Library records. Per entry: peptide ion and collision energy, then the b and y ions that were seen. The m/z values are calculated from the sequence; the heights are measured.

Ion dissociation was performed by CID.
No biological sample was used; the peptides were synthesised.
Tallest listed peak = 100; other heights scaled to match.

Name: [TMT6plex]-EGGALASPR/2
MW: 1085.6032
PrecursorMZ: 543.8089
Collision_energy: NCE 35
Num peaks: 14
175.119 10 y(1)
272.172 10 y(2)
307.685 2 y(6)^2
359.213 31 b(1)
364.706 5 y(8)^2
416.234 8 b(2)
430.241 13 y(4)
473.256 23 b(3)
614.362 6 y(6)
657.377 47 b(5)
671.383 11 y(7)
728.414 100 b(6)
815.446 66 b(7)
912.499 10 b(8)

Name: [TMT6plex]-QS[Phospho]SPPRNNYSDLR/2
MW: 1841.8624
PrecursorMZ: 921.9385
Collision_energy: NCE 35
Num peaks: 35
288.203 73 y(2)
358.229 6 b(1)
403.230 4 y(3)
441.209 2 y(7)^2
490.262 10 y(4)
519.260 5 y(8)^2
525.227 2 b(2)
538.758 3 b(7)^2
567.786 4 y(9)^2
595.779 3 b(8)^2
612.259 9 b(3)
616.313 8 y(10)^2
653.325 13 y(5)
659.829 8 y(11)^2
677.311 5 b(9)^2
709.312 5 b(4)
720.827 7 b(10)^2
743.328 8 y(12)^2
767.368 13 y(6)
778.341 11 b(11)^2
806.365 19 b(5)
834.883 19 b(12)^2
881.411 100 y(7)
962.466 5 b(6)
1037.512 2 y(8)
1076.509 10 b(7)
1134.565 4 y(9)
1190.552 5 b(8)
1231.618 71 y(10)
1318.650 25 y(11)
1353.615 3 b(9)
1440.647 12 b(10)
1485.648 5 y(12)
1555.674 71 b(11)
1668.758 7 b(12)

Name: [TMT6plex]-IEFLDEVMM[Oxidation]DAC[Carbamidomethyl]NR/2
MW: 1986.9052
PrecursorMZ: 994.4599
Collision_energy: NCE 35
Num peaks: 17
343.254 20 b(1)
472.297 40 b(2)
520.230 90 y(4)
619.365 20 b(3)
732.449 30 b(4)
847.476 90 b(5)
913.332 20 y(7)
976.519 100 b(6)
1012.401 10 y(8)
1075.587 30 b(7)
1141.443 40 y(9)
1206.628 20 b(8)
1256.470 20 y(10)
1369.554 10 y(11)
1468.690 50 b(10)
1516.623 30 y(12)
1645.666 30 y(13)

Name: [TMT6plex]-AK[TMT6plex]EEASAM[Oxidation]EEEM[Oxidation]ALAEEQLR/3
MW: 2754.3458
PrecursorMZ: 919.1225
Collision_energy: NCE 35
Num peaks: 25
416.262 12 y(3)
458.779 12 b(4)^2
537.813 12 b(6)^2
545.304 50 y(4)
573.332 38 b(7)^2
646.850 25 b(8)^2
674.347 50 y(5)
711.371 62 b(9)^2
745.384 100 y(6)
775.892 62 b(10)^2
840.414 88 b(11)^2
841.374 25 y(14)^2
858.468 62 y(7)
929.505 38 y(8)
949.450 62 b(13)^2
1005.992 88 b(14)^2
1041.510 25 b(15)^2
1074.620 38 b(6)
1076.541 25 y(9)
1106.032 38 b(16)^2
1170.553 25 b(17)^2
1205.583 25 y(10)
1291.124 12 b(19)^2
1334.626 25 y(11)
1679.820 12 b(11)

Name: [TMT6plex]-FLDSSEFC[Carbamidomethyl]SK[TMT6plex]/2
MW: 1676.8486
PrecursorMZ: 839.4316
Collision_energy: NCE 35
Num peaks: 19
376.276 21 y(1)
377.239 19 b(1)
450.228 3 y(5)^2
463.308 11 y(2)
490.323 13 b(2)
605.350 100 b(3)
623.338 14 y(3)
692.382 8 b(4)
770.407 26 y(4)
779.414 6 b(5)
899.449 7 y(5)
908.456 18 b(6)
986.481 14 y(6)
1055.525 14 b(7)
1073.513 98 y(7)
1188.540 23 y(8)
1215.555 5 b(8)
1301.625 18 y(9)
1302.587 17 b(9)

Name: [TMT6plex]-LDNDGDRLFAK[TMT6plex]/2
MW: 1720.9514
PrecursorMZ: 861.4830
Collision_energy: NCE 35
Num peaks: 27
343.254 6 b(1)
376.276 32 y(1)
432.287 13 y(5)^2
447.313 11 y(2)
458.281 37 b(2)
489.800 6 y(6)^2
518.311 43 y(7)^2
572.324 8 b(3)
575.825 2 y(8)^2
594.381 8 y(3)
632.846 78 y(9)^2
638.330 3 b(9)^2
673.849 11 b(10)^2
687.351 100 b(4)
690.359 12 y(10)^2
707.465 16 y(4)
744.373 21 b(5)
863.566 4 y(5)
978.593 16 y(6)
1015.501 5 b(7)
1035.615 78 y(7)
1128.585 4 b(8)
1150.642 3 y(8)
1264.685 19 y(9)
1275.653 5 b(9)
1346.690 25 b(10)
1379.712 8 y(10)

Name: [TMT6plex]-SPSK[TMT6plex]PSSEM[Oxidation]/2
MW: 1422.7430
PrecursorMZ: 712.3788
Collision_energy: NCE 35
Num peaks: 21
295.096 2 y(2)
317.202 26 b(1)
382.128 2 y(3)
414.255 2 b(2)
429.776 21 b(4)^2
462.239 2 y(6)^2
469.160 2 y(4)
478.302 2 b(5)^2
501.287 6 b(3)
521.818 12 b(6)^2
554.281 9 y(8)^2
565.335 13 b(7)^2
566.213 22 y(5)
629.856 100 b(8)^2
858.545 24 b(4)
923.471 3 y(6)
1010.503 1 y(7)
1042.630 2 b(6)
1107.555 27 y(8)
1129.662 2 b(7)
1258.704 1 b(8)

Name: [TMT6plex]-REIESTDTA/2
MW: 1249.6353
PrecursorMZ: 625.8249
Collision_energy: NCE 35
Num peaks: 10
379.224 6 b(4)^2
386.271 1 b(1)
422.740 2 b(5)^2
473.264 2 b(6)^2
494.209 2 y(5)
515.314 2 b(2)
530.777 100 b(7)^2
581.301 13 b(8)^2
757.441 2 b(4)
1060.547 2 b(7)

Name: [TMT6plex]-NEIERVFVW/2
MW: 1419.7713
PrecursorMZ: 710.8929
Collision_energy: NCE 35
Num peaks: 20
205.097 1 y(1)
304.166 4 y(2)
344.213 8 b(1)
436.245 24 b(5)^2
473.256 26 b(2)
474.769 1 y(7)^2
485.780 11 b(6)^2
550.302 2 y(4)
559.314 43 b(7)^2
586.340 18 b(3)
608.848 100 b(8)^2
706.404 6 y(5)
715.382 5 b(4)
835.446 6 y(6)
871.484 2 b(5)
948.530 17 y(7)
970.552 2 b(6)
1077.573 6 y(8)
1117.620 8 b(7)
1216.689 6 b(8)

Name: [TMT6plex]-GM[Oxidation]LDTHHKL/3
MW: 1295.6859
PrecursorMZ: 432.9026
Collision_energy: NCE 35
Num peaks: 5
132.102 2 y(1)
260.197 1 y(2)
397.256 1 y(3)
519.255 18 b(7)^2
583.303 100 b(8)^2

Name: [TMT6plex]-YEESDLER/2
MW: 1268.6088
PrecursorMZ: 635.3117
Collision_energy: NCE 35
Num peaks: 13
304.162 1 y(2)
393.234 6 b(1)
417.246 67 y(3)
522.276 14 b(2)
532.273 1 y(4)
619.305 14 y(5)
651.319 15 b(3)
738.351 4 b(4)
748.347 10 y(6)
853.378 100 b(5)
877.390 8 y(7)
966.462 15 b(6)
1095.504 28 b(7)

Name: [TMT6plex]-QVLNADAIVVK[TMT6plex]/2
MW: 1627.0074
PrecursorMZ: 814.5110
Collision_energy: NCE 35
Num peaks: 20
358.229 36 b(1)
376.276 50 y(1)
457.297 40 b(2)
475.344 43 y(2)
570.381 34 b(3)
574.413 45 y(3)
684.424 33 b(4)
687.497 16 y(4)
755.461 24 b(5)
758.534 100 y(5)
870.488 93 b(6)
873.561 24 y(6)
941.525 38 b(7)
944.598 22 y(7)
1054.609 51 b(8)
1058.641 43 y(8)
1153.678 50 b(9)
1171.725 51 y(9)
1252.746 28 b(10)
1270.793 38 y(10)

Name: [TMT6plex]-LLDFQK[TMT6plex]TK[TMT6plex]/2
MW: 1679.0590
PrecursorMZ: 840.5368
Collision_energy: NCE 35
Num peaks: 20
343.254 18 b(1)
376.276 11 y(1)
456.338 15 b(2)
477.323 13 y(2)
481.824 2 y(4)^2
555.358 76 y(5)^2
571.365 100 b(3)
602.379 6 b(6)^2
612.871 9 y(6)^2
652.903 7 b(7)^2
669.413 17 y(7)^2
718.434 9 b(4)
834.581 7 y(3)
846.492 6 b(5)
962.640 12 y(4)
1109.708 95 y(5)
1203.750 13 b(6)
1224.735 29 y(6)
1304.798 8 b(7)
1337.819 25 y(7)